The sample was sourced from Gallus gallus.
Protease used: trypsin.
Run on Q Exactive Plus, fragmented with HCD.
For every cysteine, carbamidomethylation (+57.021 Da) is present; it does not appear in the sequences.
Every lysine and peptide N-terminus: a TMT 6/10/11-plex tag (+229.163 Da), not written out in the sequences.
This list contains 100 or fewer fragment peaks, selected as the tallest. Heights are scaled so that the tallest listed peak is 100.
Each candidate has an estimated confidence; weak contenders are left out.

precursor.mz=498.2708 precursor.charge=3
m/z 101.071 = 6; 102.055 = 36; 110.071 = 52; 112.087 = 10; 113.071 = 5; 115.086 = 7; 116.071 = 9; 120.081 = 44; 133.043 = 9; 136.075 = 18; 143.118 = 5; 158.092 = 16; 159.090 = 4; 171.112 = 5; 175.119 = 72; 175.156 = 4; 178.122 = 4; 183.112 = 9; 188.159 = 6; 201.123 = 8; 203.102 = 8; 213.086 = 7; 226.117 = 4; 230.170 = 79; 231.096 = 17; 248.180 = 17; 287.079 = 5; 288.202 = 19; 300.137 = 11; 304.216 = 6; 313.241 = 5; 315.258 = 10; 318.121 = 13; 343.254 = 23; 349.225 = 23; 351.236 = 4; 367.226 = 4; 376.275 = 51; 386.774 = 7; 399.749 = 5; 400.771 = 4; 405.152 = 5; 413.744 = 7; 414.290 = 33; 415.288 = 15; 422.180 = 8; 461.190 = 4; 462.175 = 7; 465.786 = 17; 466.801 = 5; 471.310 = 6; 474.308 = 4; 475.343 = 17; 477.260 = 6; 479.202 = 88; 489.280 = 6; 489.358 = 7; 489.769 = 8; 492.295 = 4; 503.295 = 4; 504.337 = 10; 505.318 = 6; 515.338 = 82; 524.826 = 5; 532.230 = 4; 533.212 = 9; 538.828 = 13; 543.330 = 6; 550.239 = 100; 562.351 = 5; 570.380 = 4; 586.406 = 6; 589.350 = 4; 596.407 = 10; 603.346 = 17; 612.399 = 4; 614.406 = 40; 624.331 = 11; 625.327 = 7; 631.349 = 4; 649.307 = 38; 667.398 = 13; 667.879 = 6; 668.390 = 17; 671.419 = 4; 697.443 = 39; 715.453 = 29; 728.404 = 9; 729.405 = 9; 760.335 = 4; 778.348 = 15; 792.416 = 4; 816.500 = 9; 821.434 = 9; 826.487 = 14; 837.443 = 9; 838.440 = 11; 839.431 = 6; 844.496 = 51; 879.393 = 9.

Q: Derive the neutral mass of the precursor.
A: 1491.791 Da. Working: subtract the proton mass 1.00728 from the m/z, then multiply by 3.

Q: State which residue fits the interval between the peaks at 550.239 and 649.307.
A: Observed 99.068, residue mass 99.068, matched to valine (V).

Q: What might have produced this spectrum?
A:
1) IATVTEVAGSCR | very high, 99%

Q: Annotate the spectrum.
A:
| m/z | ion |
|---|---|
| 175.119 | y1 +R |
| 422.180 | y3 +SC |
| 479.202 | y4 +G |
| 550.239 | y5 +A |
| 649.307 | y6 +V |
| 778.348 | y7 +E |
| 879.393 | y8 +T |
| 343.254 | b1 +I |
| 414.290 | b2 +A |
| 515.338 | b3 +T |
| 614.406 | b4 +V |
| 715.453 | b5 +T |
| 844.496 | b6 +E |
| 158.092 | y1-NH3 |
| 318.121 | y2-NH3 |
| 405.152 | y3-NH3 |
| 461.190 | y4-H2O |
| 462.175 | y4-NH3 |
| 231.096 | y4-H2O++ |
| 532.230 | y5-H2O |
| 533.212 | y5-NH3 |
| 760.335 | y7-H2O |
| 697.443 | b5-H2O |
| 826.487 | b6-H2O |
| 315.258 | a1 |
| 816.500 | a6 |
| 143.118 | internal VA-CO |
| 171.112 | internal VA |
| 183.112 | internal TV-H2O |
| 201.123 | internal TV |
| 102.055 | imm. E |
| 112.087 | imm. R-NH3 |
| 133.043 | imm. C(cam) |
| 230.170 | intact tag |

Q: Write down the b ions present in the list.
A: b1, b2, b3, b4, b5 and b6.

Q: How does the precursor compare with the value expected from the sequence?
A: Since the calculated m/z is 498.2712, the error works out to -0.8 ppm.

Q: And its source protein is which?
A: Anaphase-promoting complex subunit 4 (ANAPC4, A0A8V0Y778), residues 226 to 237.